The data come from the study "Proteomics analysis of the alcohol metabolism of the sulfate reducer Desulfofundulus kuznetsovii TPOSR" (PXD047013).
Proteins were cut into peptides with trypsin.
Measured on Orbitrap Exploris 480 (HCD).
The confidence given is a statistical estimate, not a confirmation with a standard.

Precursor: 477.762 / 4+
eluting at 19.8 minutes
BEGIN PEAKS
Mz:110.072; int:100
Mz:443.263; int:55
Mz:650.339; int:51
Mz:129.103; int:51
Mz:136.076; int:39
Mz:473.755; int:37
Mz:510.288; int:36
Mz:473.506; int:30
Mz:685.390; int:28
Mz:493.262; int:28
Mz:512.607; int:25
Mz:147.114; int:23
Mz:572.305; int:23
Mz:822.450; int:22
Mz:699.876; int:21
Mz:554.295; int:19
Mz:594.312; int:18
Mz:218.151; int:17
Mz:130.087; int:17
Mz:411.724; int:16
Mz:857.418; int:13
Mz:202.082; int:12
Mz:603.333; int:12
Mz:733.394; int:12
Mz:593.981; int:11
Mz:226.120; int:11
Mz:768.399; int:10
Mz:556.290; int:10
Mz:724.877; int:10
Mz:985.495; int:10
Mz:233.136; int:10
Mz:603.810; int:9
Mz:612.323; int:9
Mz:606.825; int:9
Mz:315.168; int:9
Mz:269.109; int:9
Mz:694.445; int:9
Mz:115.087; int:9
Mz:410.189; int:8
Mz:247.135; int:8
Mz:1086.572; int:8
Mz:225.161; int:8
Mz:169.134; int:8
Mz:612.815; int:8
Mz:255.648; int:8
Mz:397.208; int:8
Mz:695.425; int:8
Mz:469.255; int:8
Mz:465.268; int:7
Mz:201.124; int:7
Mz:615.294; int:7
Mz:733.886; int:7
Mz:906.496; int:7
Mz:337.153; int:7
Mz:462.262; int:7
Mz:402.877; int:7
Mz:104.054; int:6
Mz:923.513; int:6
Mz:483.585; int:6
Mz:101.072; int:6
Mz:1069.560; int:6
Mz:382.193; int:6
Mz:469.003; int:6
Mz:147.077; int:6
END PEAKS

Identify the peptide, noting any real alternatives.
KLMHVSNLYHIEPQAK - near certain

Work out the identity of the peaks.
101.07: imm. Q
104.05: imm. M
110.07: imm. H
129.10: y1-H2O
130.09: y1-NH3
136.08: imm. Y
147.11: y1
201.12: y2-NH3
202.08: internal-SN
218.15: y2
225.16: b2-NH3
226.12: internal-PQ
247.14: b4-NH3 2+
255.65: b4 2+
269.11: internal-MH
315.17: internal-SNL
382.19: internal-LMH
397.21: b7-NH3 2+
411.72: y7 2+
443.26: y4
462.26: b8 2+
473.51: p-NH3 4+
473.76: p-NH3 4+ isotope
493.26: y8 2+
510.29: b4
512.61: y13 3+
554.30: y5-H2O
556.29: y14 3+
572.31: y5
593.98: y15 3+
594.31: y15 3+ isotope
603.81: b10-NH3 2+
606.83: y10 2+
612.32: b10 2+
650.34: y11 2+
685.39: y6
699.88: y12 2+
724.88: b12-NH3 2+
733.39: b12 2+
768.40: y13 2+
822.45: y7
906.50: b8-NH3
923.51: b8
1069.56: b9-NH3
1086.57: b9

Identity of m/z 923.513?
m/z: 923.513 | Ion: b8 | Description: the first 8 residues (KLMHVSNL), charge 1+

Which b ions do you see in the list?
b4, b8, b9, b10 and b12.